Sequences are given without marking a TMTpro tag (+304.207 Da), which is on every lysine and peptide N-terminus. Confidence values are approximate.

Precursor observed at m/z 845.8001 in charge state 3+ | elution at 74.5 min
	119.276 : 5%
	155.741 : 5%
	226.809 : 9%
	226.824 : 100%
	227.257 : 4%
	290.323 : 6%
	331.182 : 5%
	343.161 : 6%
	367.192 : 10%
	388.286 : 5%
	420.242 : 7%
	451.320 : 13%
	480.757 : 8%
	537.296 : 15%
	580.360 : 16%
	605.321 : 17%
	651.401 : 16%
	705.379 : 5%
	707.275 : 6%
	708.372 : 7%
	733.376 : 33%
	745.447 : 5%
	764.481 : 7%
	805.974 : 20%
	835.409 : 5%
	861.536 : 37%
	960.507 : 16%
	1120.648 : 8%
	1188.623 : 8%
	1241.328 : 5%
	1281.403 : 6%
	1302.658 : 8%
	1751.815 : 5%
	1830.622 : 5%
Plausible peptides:
* DGQQLNLDNIGTTPLAEK: confident
Molecular formula: C97[13C]14H185N25[15N]4O37; Precursor mass error: -2.1 ppm; Bond coverage: 12 of 17; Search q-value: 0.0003; Measured neutral mass: 2534.378 Da; Order taken from the database: G2-Q3, L5-N6, L7-D8, G11-T13
Assigned peaks: 861.536: y5, 733.376: b4, 605.321: b3, 580.360: y2, 960.507: b6, 651.401: y3, 451.320: y1, 1120.648: y8, 1302.658: b9, 1188.623: b8, 420.242: b1, 764.481: y4, 343.161: internal NLD, 705.379: a4

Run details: Digestion of the proteins employed trypsin. Source instrument: Orbitrap Fusion Lumos.